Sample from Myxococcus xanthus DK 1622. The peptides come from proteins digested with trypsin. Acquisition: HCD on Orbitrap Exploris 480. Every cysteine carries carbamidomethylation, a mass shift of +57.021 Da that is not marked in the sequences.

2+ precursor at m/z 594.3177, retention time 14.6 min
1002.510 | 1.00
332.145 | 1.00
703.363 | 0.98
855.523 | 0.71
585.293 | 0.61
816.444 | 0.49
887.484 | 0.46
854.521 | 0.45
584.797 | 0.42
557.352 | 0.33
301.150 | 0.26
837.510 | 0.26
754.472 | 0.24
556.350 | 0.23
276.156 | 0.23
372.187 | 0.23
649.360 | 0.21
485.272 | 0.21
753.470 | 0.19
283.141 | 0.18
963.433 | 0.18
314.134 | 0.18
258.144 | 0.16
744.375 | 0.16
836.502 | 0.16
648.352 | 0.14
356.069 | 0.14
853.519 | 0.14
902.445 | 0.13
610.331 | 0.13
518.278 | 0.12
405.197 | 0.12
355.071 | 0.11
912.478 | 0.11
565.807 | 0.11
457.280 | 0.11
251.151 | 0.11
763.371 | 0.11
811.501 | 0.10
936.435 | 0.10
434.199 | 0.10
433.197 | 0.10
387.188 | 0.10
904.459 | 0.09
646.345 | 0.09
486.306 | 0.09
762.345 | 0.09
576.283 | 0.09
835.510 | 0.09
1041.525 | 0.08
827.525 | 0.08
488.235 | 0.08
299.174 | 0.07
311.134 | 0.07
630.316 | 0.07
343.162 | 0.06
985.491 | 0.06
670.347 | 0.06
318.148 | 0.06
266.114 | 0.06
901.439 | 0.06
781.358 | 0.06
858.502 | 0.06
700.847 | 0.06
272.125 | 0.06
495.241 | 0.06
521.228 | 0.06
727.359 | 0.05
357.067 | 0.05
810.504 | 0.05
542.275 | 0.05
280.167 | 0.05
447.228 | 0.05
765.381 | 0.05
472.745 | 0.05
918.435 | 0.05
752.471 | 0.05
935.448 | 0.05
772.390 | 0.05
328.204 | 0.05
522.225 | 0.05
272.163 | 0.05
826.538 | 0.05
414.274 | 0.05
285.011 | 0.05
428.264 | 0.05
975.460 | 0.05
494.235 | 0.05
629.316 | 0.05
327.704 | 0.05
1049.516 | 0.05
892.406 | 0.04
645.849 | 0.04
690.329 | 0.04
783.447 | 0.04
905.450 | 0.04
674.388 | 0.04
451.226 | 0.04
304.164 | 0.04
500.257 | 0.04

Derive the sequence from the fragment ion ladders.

A precursor at m/z 594.3177 with charge 2+ means a neutral mass of 1186.621 Da.

Stepping through the y ions from the C-terminus, beginning from water plus a proton (19.018):
y2 276.156: +257.138 = a gap (could be E + K, or R + T, in either order)
y3 405.197: +129.041 = E
y4 518.278: +113.081 = L/I
y5 646.345: +128.067 = Q
y6 703.363: +57.018 = G
y7 816.444: +113.081 = L/I
y8 887.484: +71.040 = A
y9 1002.510: +115.026 = D
MH+ exceeds the last y ion by 185.12, corresponding to a gap (could be G + K, in either order)

b ladder (N-terminus first), start = proton (1.007):
b? 301.150: +300.143 = an unread stretch
b? 372.187: +71.037 = A
b? 485.272: +113.085 = L/I
b? 670.347: +185.075 = a gap (could be A + N, or G + Q, in either order)
b? 912.478: +242.131 = a gap (could be E + L/I, or K + N, in either order)
b? 1041.525: +129.047 = E
Subtracting water and the last b ion from MH+: 128.09 = K

Sequence with mass gaps: <gap 185.12>DALGQLEEK. Mass does not tell L from I, so L stands for either.

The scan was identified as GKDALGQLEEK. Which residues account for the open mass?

GK weighs 185.116, for the gap of 185.12.
The peptide's calculated mass is 1186.619 Da.

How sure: 99%
Peak labels: 276.156 y(2); 405.197 y(3); 518.278 y(4); 646.345 y(5); 703.363 y(6); 816.444 y(7); 887.484 y(8); 1002.510 y(9); 565.807 y(10)++; 301.150 b(3); 372.187 b(4); 485.272 b(5); 670.347 b(7); 912.478 b(9); 1041.525 b(10); 258.144 y(2)-H2O; 387.188 y(3)-H2O; 629.316 y(5)-NH3; 985.491 y(9)-NH3; 283.141 b(3)-H2O; 457.280 a(5); 299.174 LGQ internal